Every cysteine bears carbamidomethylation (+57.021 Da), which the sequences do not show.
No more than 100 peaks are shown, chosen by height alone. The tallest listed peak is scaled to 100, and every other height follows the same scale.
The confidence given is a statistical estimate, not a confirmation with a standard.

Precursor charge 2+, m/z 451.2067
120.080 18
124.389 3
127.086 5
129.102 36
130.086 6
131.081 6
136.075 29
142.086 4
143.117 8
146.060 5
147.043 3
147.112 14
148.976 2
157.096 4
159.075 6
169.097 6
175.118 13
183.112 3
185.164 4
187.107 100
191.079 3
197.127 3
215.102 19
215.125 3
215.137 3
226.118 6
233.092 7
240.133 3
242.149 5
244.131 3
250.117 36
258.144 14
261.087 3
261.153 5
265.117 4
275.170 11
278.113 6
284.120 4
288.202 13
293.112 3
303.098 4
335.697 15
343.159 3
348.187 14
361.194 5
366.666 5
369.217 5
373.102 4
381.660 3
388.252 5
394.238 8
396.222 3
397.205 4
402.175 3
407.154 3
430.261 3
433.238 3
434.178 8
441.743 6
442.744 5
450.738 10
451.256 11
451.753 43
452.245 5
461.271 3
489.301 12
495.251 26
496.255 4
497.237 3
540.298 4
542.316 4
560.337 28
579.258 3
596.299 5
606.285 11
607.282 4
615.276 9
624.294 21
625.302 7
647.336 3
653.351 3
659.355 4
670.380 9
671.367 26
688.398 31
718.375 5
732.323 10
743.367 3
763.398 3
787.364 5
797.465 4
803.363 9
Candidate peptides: {"NYEFSNK": 0.99}
PTMs: none | Chemical formula: C40H56N10O14 | Monoisotopic mass: 900.3977 Da | Residues the ladder does not order: none
Fragment assignments:
imm. F: 120.080
y1-H2O: 129.102
y1-NH3: 130.086
imm. Y: 136.075
y1: 147.112
y2-NH3: 244.131
a2: 250.117
b2-NH3: 261.087
y2: 261.153
b2: 278.113
y3: 348.187
b3: 407.154
y4: 495.251
y4 isotope: 496.255
y5-H2O: 606.285
y5: 624.294
y5 isotope: 625.302
y6: 787.364

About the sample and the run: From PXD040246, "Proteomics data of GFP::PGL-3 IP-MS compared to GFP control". The sample was taken from Caenorhabditis elegans. Conditions of this sample: material: embryos; treatment: heat stress (26 °C); extract: GFP-Trap immunoprecipitation. The proteins had been digested by trypsin. Instrument and fragmentation method: Orbitrap Exploris 480, HCD.